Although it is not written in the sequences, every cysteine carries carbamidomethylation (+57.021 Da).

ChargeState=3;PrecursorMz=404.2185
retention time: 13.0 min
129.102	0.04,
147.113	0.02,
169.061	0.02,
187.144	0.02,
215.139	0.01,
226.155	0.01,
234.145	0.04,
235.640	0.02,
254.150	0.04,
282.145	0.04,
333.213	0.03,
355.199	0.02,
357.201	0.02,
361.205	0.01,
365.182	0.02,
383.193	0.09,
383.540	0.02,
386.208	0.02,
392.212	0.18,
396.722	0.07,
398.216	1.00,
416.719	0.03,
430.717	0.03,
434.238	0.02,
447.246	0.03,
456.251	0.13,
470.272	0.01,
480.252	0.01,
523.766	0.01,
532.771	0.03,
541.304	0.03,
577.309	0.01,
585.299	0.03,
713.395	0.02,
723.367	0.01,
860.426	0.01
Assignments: y1 +K (147.11); y2 +S (234.15); y3 +V (333.21); y4 +H (470.27); y4^2 (235.64); y5 +D (585.30); y6 +K (713.40); y6^2 (357.20); y8^2 +TP (456.25); y10^2 +GL (541.30); y10^3 (361.21); b10^2 (532.77); y1-H2O (129.10); y7-H2O^2 (396.72); y8-H2O^2 (447.25); b2-H2O (169.06); b3-H2O (282.15); b4-H2O (383.19); b7-H2O (723.37); b8-H2O (860.43); b8-H2O^2 (430.72); b10-H2O^2 (523.77); prec-H2O^3 (398.22); int(LT-CO) (187.14); int(LT) (215.14); int(PK) (226.16); int(PKDHV) (577.31)
Suggested sequence: EGLTPKDHVSK
Confidence: 0.99
Modifications: none
Formula: C52H87N15O18
Monoisotopic mass: 1209.6354 Da
Mass error: -1.4 ppm
Explained intensity: 83%
Backbone bonds with an ion: 8 of 10

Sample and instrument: Conditions of this sample: run type: standard. The method of fragmentation was HCD. The peptides are synthetic standards.